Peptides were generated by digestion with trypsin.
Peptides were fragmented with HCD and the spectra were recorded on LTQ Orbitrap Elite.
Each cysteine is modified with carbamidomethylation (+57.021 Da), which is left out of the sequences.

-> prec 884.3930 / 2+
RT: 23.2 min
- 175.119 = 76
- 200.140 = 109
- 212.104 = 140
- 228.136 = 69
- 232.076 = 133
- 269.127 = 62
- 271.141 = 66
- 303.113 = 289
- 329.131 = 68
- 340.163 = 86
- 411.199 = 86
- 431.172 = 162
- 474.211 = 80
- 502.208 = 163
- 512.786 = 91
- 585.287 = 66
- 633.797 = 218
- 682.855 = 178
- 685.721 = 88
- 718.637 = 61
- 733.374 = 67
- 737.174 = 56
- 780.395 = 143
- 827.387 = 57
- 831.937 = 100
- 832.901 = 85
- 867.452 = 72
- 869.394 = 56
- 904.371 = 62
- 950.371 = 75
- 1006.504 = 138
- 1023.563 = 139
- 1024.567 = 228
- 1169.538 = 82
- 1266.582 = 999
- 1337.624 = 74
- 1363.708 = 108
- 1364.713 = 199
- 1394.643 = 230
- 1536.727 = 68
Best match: ACAAGAPTDNCFSQVAK
Posterior probability: 90%
PTMs: only the fixed ones
Molecular formula: C72H114N22O26S2
Precursor error: -0.1 ppm
Share of listed intensity explained: 50%
Bonds covered: 6 of 16
Neutral mass: 1766.771 Da
Fragment annotation:
1266.582: y11
303.113: b3
1394.643: y13
633.797: y11(2+)
502.208: b6
431.172: b5
232.076: b2
200.140: y2-H2O
1169.538: y10
1337.624: y12
228.136: internal QV
1536.727: y15
271.141: internal AAGA